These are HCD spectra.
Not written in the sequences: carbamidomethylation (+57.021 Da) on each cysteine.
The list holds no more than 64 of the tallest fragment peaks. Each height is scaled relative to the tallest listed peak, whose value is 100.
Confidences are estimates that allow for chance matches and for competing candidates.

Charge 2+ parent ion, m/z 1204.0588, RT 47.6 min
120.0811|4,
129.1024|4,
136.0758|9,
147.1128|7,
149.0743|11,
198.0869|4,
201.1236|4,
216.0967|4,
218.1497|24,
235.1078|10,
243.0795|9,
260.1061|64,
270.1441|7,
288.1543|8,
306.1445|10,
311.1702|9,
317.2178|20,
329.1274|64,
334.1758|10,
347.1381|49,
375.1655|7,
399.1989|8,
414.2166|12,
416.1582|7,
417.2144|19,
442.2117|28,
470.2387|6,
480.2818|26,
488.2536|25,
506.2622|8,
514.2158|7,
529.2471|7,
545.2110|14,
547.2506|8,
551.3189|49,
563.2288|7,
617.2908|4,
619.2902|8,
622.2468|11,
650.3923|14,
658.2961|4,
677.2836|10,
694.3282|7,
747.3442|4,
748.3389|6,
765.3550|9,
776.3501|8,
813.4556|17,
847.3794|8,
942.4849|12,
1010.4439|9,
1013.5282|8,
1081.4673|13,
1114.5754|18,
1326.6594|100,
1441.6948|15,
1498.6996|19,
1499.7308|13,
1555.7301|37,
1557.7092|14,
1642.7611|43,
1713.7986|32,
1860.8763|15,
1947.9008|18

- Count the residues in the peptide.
  It contains 23 residues.

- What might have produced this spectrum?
  MQSISFASGGDPDTAEYVAYVAK (99%)

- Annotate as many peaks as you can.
  y1 147.1128
y2 218.1497
y3 317.2178
y4 480.2818
y5 551.3189
y6 650.3923
y7 813.4556
y8 942.4849
y9 1013.5282
y10 1114.5754
y12 1326.6594
y13 1441.6948
y14 1498.6996
y15 1555.7301
y16 1642.7611
y17 1713.7986
y18 1860.8763
y19 1947.9008
b2 260.1061
b3 347.1381
b5 547.2506
b6 694.3282
b7 765.3550
b11 1081.4673
y1-H2O 129.1024
y2-NH3 201.1236
b2-NH3 243.0795
b3-H2O 329.1274
b4-H2O 442.2117
b5-H2O 529.2471
b7-H2O 747.3442
b7-NH3 748.3389
QS-H2O internal 198.0869
QS internal 216.0967
SF internal 235.1078
SIS-H2O internal 270.1441
SIS internal 288.1543
SFA internal 306.1445
YVA internal 334.1758
PDTAE internal 514.2158
immonium F 120.0811
immonium Y 136.0758